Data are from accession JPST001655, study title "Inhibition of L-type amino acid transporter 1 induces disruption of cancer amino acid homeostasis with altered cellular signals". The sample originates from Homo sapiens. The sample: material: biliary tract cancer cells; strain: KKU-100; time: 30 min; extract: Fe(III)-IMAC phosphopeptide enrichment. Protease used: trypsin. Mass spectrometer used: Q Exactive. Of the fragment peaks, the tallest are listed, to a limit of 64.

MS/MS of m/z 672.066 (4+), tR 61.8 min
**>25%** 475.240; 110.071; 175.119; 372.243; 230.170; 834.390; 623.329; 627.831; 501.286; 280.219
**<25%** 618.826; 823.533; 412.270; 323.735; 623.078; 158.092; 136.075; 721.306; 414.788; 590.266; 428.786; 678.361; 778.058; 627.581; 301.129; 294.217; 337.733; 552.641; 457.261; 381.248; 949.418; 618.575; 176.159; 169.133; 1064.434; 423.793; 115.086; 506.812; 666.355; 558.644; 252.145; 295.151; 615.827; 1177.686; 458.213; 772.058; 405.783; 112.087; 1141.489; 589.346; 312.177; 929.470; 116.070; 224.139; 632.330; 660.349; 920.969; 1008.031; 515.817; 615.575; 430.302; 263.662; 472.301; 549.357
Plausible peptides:
1) (+229.16)-K(+229.16)SS(+79.97)ISSIS(+79.97)GRDDLMDYHR: 60%
2) (+229.16)-K(+229.16)SS(+79.97)ISS(+79.97)ISGRDDLMDYHR: 15%
3) (+229.16)-K(+229.16)SSIS(+79.97)SIS(+79.97)GRDDLMDYHR: 5%
4) (+229.16)-K(+229.16)S(+79.97)SISSIS(+79.97)GRDDLMDYHR: 5%
From protein: Pleckstrin homology-like domain family B member 2 (PHLDB2, Q86SQ0) | Precursor neutral mass: 2684.235 Da
Annotated peaks for the first candidate: y1 175.12, y2 312.18, y3 475.24, y4 590.27, y5 721.31, y6 834.39, y7 949.42, y8 1064.43, b1(2+) 294.22, b2(2+) 337.73, y1-NH3 158.09, y2-NH3 295.15, y3-NH3 458.21, b3-H3PO4(2+) 372.24, b4-H3PO4(2+) 428.79, b5-H3PO4(2+) 472.30, b6-H3PO4(2+) 515.82, int. YH 301.13, imm H 110.07, imm R-NH3 112.09, imm Y 136.08, intact tag 230.17